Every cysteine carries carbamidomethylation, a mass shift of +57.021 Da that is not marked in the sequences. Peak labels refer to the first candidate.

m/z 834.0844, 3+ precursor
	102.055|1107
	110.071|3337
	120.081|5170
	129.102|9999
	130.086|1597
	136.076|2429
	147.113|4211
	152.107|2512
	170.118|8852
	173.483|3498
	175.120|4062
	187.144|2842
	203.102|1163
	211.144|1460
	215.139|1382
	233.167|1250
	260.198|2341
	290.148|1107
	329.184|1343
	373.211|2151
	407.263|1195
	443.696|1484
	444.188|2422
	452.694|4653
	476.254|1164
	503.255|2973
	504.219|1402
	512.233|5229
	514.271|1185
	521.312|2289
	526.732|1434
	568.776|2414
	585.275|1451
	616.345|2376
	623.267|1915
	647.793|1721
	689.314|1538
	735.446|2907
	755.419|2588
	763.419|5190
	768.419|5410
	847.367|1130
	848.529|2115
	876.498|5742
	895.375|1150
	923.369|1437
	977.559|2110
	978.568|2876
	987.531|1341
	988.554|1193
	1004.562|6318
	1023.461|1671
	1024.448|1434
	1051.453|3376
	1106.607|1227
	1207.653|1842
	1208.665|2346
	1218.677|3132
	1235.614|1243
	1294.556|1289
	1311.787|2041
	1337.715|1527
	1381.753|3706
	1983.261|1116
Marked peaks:
* 147.113 = y1
* 260.198 = y2
* 407.263 = y3
* 521.312 = y4
* 735.446 = y5
* 848.529 = y6
* 977.559 = y7
* 1106.607 = y8
* 1207.653 = y9
* 623.267 = b5
* 847.367 = b7
* 452.694 = b8^2
* 1051.453 = b9
* 129.102 = y1-H2O
* 130.086 = y1-NH3
* 443.696 = b8-H2O^2
* 444.188 = b8-NH3^2
* 689.314 = b12-NH3^2
* 1023.461 = a9
* 476.254 = internal K[hydroxyisobutyryl]NF
* 102.055 = imm. E
* 110.071 = imm. H
* 120.081 = imm. F
* 136.076 = imm. Y
* 1208.665 = y9 13C
Likeliest peptide: KYDTDHSGFIETEELK[hydroxyisobutyryl]NFLK
Confidence: strong, 90%
Mods: hydroxyisobutyrylation on K16 | Elemental formula: C113H170N26O38 | Error: +5.8 ppm | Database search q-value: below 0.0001 | Precursor neutral mass: 2499.231 Da | Order not fixed by the main ion series: K1-D5, H6-S7, I10-E11

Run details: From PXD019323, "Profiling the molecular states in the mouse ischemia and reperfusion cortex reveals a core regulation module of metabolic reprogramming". Source species: Mus musculus. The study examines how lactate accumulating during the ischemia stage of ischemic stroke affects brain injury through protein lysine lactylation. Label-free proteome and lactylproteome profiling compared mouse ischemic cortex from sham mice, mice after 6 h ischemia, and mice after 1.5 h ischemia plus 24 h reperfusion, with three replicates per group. Cleavage enzyme: trypsin. Fragmentation was carried out by HCD, with Q Exactive Plus as the instrument.